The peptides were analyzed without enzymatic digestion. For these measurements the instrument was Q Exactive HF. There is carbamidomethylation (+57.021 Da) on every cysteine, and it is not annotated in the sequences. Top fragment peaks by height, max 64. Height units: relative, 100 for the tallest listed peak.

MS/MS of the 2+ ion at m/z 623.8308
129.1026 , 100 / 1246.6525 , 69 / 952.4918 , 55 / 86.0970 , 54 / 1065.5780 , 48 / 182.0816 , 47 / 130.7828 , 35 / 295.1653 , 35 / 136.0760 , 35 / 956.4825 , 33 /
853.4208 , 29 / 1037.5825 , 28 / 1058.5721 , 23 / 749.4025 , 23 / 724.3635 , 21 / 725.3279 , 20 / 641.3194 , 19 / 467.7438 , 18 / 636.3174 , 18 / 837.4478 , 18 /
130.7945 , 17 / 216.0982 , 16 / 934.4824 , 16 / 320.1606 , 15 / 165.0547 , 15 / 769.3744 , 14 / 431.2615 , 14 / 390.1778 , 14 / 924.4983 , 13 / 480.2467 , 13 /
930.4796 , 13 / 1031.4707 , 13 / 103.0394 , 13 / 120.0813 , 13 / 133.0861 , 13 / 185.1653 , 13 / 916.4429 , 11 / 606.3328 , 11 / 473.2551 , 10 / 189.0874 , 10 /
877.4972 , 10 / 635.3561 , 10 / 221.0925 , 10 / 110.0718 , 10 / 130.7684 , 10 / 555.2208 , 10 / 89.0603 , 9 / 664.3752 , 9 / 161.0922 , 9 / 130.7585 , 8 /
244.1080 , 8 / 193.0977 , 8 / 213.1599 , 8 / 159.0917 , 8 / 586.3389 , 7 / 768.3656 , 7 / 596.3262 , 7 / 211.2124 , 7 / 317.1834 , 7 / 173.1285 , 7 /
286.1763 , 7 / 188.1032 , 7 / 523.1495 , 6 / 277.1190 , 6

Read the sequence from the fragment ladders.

A precursor at m/z 623.8308 with charge 2+ means a neutral mass of 1245.647 Da.

y series read C-terminus first; origin at water plus a proton (19.018):
y1 182.0816: +163.0638 = Y
y2 295.1653: +113.0837 = L/I
y ion 930.4796: +635.3143 = a stretch of undetermined residues
y ion 1058.5721: +128.0925 = K
Remainder from the last y ion to MH+: 188.08 = maybe S + T; order not shown

b series read N-terminus first; origin at a proton (1.007):
b2 189.0874: +188.0801 = maybe G + M, or S + T; order not shown
b3 317.1834: +128.0960 = K
b4 480.2467: +163.0633 = Y
b6 725.3279: +245.0812 = maybe M + N; order not shown
b7 853.4208: +128.0929 = K
b8 952.4918: +99.0710 = V
b9 1065.5780: +113.0862 = L/I
MH+ minus water minus the last b ion: 163.07 = Y

Reading, N- to C-terminus: <188.0801>KY<245.0812>KVLY (unresolved stretches are given as masses). Any L could be I.

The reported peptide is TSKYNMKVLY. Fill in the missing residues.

TS accounts for the 188.0801 gap (calc. 188.080).
NM accounts for the 245.0812 gap (calc. 245.083).
Total: 1245.643 Da calculated, 1245.647 Da from the precursor.

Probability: 99%
Assigned peaks: 1246.6525 (p); 952.4918 (b8); 86.0970 (immonium L/I); 1065.5780 (b9); 182.0816 (y1); 295.1653 (y2); 136.0760 (immonium Y); 853.4208 (b7); 1037.5825 (a9); 1058.5721 (y8); 725.3279 (b6); 467.7438 (b8-H2O^2+); 934.4824 (b8-H2O); 924.4983 (a8); 480.2467 (b4); 930.4796 (y7); 473.2551 (internal NMKV); 189.0874 (b2); 161.0922 (a2); 317.1834 (b3)